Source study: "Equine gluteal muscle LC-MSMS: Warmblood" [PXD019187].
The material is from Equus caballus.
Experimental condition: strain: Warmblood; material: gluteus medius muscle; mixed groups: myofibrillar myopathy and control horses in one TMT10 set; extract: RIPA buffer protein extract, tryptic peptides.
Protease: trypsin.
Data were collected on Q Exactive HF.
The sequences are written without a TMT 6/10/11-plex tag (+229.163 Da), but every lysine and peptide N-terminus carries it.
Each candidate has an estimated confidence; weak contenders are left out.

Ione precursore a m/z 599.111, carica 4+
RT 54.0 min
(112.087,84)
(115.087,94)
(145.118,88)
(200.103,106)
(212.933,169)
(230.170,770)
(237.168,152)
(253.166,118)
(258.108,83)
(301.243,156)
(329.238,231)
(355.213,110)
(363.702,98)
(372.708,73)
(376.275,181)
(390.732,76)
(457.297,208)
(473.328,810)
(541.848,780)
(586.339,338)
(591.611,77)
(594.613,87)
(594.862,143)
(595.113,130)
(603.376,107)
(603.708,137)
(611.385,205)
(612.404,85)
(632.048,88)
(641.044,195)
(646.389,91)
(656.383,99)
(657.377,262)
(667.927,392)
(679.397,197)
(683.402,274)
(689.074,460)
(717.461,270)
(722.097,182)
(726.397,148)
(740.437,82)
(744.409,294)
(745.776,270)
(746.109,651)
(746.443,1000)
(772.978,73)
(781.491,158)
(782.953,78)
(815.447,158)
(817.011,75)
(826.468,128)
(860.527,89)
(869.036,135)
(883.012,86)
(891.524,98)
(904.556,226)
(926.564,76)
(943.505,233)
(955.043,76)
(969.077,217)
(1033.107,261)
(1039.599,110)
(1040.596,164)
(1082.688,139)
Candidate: VQEASAQVLRPGVSLRPK
Match probability: 0.99
Modified residues: only the fixed ones; Theoretical neutral mass: 2392.4320 Da; Share of listed intensity explained: 68%; Bonds covered: 13 of 17; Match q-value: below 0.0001; Source protein: Alpha-1-B glycoprotein (A1BG, F6VJR6); Location: 217-234; Organism: Equus caballus; Residues whose order the peaks leave open: V8-R10, P11-V13
Explained peaks: 376.28: y1, 473.33: y2, 237.17: y2++, 1082.69: y8, 541.85: y8++, 869.04: y14++, 904.56: y15++, 603.38: y15+++, 969.08: y16++, 646.39: y16+++, 1033.11: y17++, 689.07: y17+++, 329.24: b1, 457.30: b2, 586.34: b3, 657.38: b4, 744.41: b5, 815.45: b6, 943.51: b7, 656.38: b10++, 782.95: b13++, 826.47: b14++, 883.01: b15++, 641.04: b16+++, 612.40: y3-NH3, 611.39: y9-NH3++, 667.93: y10-NH3++, 717.46: y11-NH3++, 781.49: y12-NH3++, 817.01: y13-NH3++, 860.53: y14-NH3++, 726.40: b5-H2O, 301.24: a1, 594.61: prec-H2O++++, 594.86: prec-NH3++++, 200.10: int AQ, 258.11: int QE, 112.09: imm R-NH3, 230.17: cleaved tag, 595.11: prec-NH3++++ isotope, 603.71: y15+++ isotope